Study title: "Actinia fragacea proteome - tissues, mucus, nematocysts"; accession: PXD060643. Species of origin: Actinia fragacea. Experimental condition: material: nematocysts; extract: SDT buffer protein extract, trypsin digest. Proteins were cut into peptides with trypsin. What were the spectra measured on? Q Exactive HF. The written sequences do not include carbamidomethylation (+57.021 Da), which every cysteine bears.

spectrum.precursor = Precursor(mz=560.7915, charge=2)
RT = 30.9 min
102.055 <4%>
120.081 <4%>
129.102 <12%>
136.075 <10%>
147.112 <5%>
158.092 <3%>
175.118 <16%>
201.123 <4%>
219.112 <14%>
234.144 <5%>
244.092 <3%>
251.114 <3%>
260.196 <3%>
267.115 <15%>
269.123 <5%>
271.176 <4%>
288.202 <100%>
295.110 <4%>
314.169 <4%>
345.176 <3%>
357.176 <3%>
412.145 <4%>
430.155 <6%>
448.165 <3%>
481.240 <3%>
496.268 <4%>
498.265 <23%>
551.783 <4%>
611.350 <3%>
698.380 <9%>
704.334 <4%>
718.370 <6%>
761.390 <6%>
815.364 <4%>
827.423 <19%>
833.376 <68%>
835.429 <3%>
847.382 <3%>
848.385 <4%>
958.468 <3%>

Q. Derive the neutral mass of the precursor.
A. Result 1119.568 Da; calc: (m/z − 1.00728) × 2.

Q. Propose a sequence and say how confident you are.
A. ERFEGVDIR
P(correct): 99%

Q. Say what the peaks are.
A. a1 = 102.055; F immonium = 120.081; y1-NH3 = 158.092; y1 = 175.118; b2-NH3 = 269.123; y2-NH3 = 271.176; y2 = 288.202; y8++ = 496.268; p-H2O++ = 551.783; b7-H2O = 815.364; b7 = 833.376; y7 = 835.429

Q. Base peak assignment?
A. m/z 288.202 = y2; the last 2 residues (IR), charge 1+.

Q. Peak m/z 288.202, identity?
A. The peak at m/z 288.202 is the ion y2, which here means the last 2 residues (IR), charge 1+.